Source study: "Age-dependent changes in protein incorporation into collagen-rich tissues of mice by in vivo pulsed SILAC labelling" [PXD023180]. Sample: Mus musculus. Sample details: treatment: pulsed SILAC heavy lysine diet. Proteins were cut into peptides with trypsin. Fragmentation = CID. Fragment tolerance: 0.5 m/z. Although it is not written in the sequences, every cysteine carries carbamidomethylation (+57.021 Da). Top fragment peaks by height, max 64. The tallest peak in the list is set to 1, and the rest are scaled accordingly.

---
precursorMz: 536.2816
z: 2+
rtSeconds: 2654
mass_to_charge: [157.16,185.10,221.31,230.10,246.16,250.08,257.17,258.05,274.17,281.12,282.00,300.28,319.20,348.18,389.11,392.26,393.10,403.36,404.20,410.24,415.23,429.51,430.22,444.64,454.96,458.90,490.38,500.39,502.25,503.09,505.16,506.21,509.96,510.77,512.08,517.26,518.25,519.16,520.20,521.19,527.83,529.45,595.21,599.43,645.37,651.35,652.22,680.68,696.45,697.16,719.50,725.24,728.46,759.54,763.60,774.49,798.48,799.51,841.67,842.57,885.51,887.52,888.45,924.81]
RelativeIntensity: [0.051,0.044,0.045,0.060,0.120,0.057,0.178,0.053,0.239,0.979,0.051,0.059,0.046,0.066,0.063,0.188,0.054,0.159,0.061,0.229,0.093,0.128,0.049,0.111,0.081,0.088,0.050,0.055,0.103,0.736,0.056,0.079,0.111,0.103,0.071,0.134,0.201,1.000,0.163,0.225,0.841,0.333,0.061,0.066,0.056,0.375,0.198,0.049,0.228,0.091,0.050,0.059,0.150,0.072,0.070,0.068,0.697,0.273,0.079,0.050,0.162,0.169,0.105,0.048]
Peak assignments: 281.12 = y2+ +QK(+6), 410.24 = y3+ +E, 651.35 = y5+ +LQ, 798.48 = y6+ +F, 885.51 = y7+ +S, 274.17 = b2+ +WS, 392.26 = y3-H2O+, 645.37 = b5-NH3+, 774.49 = b6-NH3+, 246.16 = a2+, 393.10 = y3-H2O+ M+1, 652.22 = y5+ M+1, 799.51 = y6+ M+1
Candidate: WSFLQEQK(+6) (almost certain, 99%)
Modified residues: a heavy SILAC label on K8
Chemical formula: C44[13C]6H72N12O14
Theoretical neutral mass: 1070.5492 Da
Intensity explained: 34%
Bonds covered: 5 of 7